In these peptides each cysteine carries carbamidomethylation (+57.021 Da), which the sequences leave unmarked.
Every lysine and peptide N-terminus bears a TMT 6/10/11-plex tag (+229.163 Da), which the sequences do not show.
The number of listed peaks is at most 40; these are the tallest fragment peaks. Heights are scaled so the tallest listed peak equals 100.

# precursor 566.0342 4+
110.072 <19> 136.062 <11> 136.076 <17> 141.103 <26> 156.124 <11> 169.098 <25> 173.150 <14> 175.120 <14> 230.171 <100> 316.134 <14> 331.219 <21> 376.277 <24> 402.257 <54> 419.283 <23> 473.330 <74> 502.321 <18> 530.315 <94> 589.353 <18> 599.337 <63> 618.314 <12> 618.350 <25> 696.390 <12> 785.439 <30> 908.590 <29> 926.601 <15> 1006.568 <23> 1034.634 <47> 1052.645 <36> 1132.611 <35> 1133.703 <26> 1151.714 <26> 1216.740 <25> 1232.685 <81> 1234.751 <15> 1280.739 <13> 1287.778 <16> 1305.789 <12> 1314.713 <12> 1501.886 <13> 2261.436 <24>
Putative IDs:
1. TAQS(ph)PAM(ox)VGSPIRS(ph)PK, 0.60
2. TAQSPAM(ox)VGS(ph)PIRS(ph)PK, 0.30
3. TAQS(ph)PAM(ox)VGS(ph)PIRSPK, 0.10
Same sequence; the site is what is uncertain.
From protein: Transcription initiation factor TFIID subunit 3 (TAF3, Q5VWG9)
Position in protein: 288-303
Measured neutral mass: 2260.108 Da
Fragment ions, taking the likeliest candidate:
- internal PA-CO, 141.10
- internal PA, 169.10
- cleaved tag, 230.17
- internal PAM(ox), 316.13
- b1, 331.22
- y1, 376.28
- b2, 402.26
- y2, 473.33
- a3, 502.32
- b3, 530.32
- b4-H3PO4, 599.34
- b5-H3PO4, 696.39
- y6-H3PO4, 908.59
- y6, 1006.57
- y8-H3PO4, 1052.65
- y8-H2O, 1132.61
- y9-H3PO4, 1151.71

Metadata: The sample was taken from Homo sapiens. Experimental condition: strain: iPSC line with NKX2-1 GFP and SFTPC tdTomato reporters; material: iPSC-derived alveolar epithelial type 2 cells; genotype: doxycycline-inducible KRAS G12D in AAVS1; extract: phosphopeptide enrichment; tmt mix: doxycycline vs vehicle. Proteolytic enzyme: trypsin. MS instrument: Q Exactive HF-X. Peaks come from MaxQuant's processed lists, in which most multiply charged fragments are given as 1+.